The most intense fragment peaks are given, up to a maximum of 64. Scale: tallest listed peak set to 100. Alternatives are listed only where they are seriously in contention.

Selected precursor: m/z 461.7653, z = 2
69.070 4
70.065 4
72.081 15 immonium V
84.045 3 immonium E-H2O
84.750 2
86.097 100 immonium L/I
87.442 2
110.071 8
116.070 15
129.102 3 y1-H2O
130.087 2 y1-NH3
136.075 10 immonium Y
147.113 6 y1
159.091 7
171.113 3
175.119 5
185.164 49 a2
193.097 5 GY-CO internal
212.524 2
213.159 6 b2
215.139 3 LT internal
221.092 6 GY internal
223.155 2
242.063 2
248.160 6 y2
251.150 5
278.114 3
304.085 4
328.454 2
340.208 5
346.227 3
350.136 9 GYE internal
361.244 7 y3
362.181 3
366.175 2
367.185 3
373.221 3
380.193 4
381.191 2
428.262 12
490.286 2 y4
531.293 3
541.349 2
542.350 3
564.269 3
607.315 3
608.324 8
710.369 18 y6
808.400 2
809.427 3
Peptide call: IVGYELTK, probability 70%; LVGYELTK, probability 25%
Precursor neutral mass: 921.516 Da

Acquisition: The sample was taken from Maribacter sp. MAR_2009_72. Sample conditions: strain: MAR_2009_72 (DSM 29384); material: cells; medium: HaHa_100V with 0.3 g/L casamino acids; treatment: galactose; dose: 2 g/L; time: harvest at OD600 0.25. Digestion was done with trypsin. Precursors were fragmented using HCD; instrument: Q Exactive HF.